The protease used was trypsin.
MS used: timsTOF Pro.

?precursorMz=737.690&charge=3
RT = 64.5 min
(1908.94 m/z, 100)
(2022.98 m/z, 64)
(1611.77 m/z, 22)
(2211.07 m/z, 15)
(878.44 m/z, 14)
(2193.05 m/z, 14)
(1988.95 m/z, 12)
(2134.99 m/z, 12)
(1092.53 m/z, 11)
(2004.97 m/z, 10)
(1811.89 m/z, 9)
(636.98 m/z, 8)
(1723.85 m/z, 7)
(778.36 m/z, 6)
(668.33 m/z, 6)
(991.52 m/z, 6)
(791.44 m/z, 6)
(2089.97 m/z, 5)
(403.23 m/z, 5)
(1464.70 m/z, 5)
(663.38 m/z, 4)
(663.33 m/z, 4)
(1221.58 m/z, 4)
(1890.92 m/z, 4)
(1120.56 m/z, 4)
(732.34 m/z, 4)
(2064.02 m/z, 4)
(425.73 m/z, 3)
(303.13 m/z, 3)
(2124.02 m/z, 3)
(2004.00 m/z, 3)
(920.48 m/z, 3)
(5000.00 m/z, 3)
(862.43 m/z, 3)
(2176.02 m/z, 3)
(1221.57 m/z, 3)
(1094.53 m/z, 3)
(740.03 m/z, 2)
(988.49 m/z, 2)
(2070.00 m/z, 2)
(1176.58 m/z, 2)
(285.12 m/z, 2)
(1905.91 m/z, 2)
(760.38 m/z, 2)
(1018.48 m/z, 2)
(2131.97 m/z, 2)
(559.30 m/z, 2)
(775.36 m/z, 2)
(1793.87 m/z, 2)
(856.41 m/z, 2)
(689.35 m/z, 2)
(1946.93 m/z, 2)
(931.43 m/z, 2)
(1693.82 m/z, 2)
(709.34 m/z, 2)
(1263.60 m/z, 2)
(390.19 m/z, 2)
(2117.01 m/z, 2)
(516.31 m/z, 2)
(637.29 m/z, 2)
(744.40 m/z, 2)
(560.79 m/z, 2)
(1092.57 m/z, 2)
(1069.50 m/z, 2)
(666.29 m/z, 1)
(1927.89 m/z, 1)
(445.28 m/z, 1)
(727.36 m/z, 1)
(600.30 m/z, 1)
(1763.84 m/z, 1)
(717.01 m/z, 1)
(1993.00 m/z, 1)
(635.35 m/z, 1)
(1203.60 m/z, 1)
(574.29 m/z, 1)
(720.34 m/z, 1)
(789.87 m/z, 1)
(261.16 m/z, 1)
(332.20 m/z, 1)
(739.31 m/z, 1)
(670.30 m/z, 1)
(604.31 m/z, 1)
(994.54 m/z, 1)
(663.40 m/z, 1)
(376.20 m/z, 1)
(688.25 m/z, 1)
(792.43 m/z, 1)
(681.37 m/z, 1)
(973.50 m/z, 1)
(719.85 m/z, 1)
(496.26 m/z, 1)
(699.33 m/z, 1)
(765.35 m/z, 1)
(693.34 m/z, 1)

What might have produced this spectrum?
{"STNPSIFEEGFNKAEDLANK": "99%"}

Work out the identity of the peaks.
y17 (1908.94), y18 (2022.98), y14 (1611.77), prec (2211.07), y18-H2O (2004.97), y16 (1811.89), y17 3+ (636.98), y12 2+ (668.33), y13 (1464.70), y17-H2O (1890.92), b3 (303.13), y19 (2124.02), b3-H2O (285.12), y7 (760.38), y16-H2O (1793.87), y6 (689.35), b17-H2O 2+ (931.43), y4 (445.28), b6 (600.30), int PSIFE (574.29), y2 (261.16), y3 (332.20)